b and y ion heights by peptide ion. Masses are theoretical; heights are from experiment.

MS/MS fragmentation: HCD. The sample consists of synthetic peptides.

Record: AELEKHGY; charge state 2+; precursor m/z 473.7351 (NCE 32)
#1 182.081 14 y1
#2 201.087 84 b2
#3 239.103 20 y2
#4 314.171 7 b3
#5 317.153 2 y5^2+
#6 354.687 2 b6^2+
#7 373.695 40 y6^2+
#8 376.162 100 y3
#9 383.198 4 b7^2+
#10 438.217 14 y7^2+
#11 443.214 4 b4
#12 504.257 35 y4
#13 633.299 48 y5
#14 708.367 1 b6
#15 746.383 73 y6
#16 765.389 2 b7
#17 875.426 9 y7

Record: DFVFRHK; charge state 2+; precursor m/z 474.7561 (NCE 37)
#1 147.113 11 y1
#2 263.103 48 b2
#3 284.172 20 y2
#4 294.174 4 y4^2+
#5 343.708 12 y5^2+
#6 362.171 7 b3
#7 417.243 5 y6^2+
#8 440.273 18 y3
#9 587.341 100 y4
#10 665.341 15 b5
#11 686.410 91 y5
#12 802.399 2 b6
#13 833.478 1 y6

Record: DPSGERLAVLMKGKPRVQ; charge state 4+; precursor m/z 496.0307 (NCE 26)
#1 147.076 15 y1
#2 213.087 13 b2
#3 300.119 3 b3
#4 321.646 1 b6^2+
#5 342.711 2 y6^2+
#6 378.188 2 b7^2+
#7 406.759 2 y7^2+
#8 413.706 2 b8^2+
#9 472.279 3 y8^2+
#10 499.299 10 y4
#11 528.821 6 y9^2+
#12 542.328 4 y14^3+
#13 561.335 25 y15^3+
#14 590.345 100 y16^3+
#15 612.349 2 b17^3+
#16 613.874 3 y11^2+
#17 622.696 8 y17^3+
#18 684.415 3 y6

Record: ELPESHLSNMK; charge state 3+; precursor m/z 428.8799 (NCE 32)
#1 147.113 77 y1
#2 243.134 20 b2
#3 278.153 17 y2
#4 365.189 24 y6^2+
#5 392.196 18 y3
#6 408.705 32 y7^2+
#7 473.227 34 y8^2+
#8 479.228 80 y4
#9 504.243 7 b9^2+
#10 521.753 100 y9^2+
#11 592.312 61 y5
#12 729.371 23 y6
#13 816.403 57 y7
#14 945.446 34 y8

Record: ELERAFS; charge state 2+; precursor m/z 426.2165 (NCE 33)
#1 106.050 58 y1
#2 243.134 2 b2
#3 253.118 10 y2
#4 480.257 35 y4
#5 528.278 13 b4
#6 599.315 18 b5
#7 609.299 100 y5
#8 722.383 20 y6
#9 746.383 7 b6

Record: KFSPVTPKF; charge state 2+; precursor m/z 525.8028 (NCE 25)
#1 166.086 18 y1
#2 276.171 29 b2
#3 294.181 12 y2
#4 330.689 1 b6^2+
#5 344.705 4 y6^2+
#6 363.203 25 b3
#7 379.216 1 b7^2+
#8 388.221 2 y7^2+
#9 391.234 84 y3
#10 443.263 8 b8^2+
#11 460.255 1 b4
#12 492.282 19 y4
#13 559.324 18 b5
#14 591.350 1 y5
#15 660.372 100 b6
#16 688.403 46 y6
#17 757.424 13 b7
#18 775.435 78 y7
#19 885.519 13 b8
#20 922.503 78 y8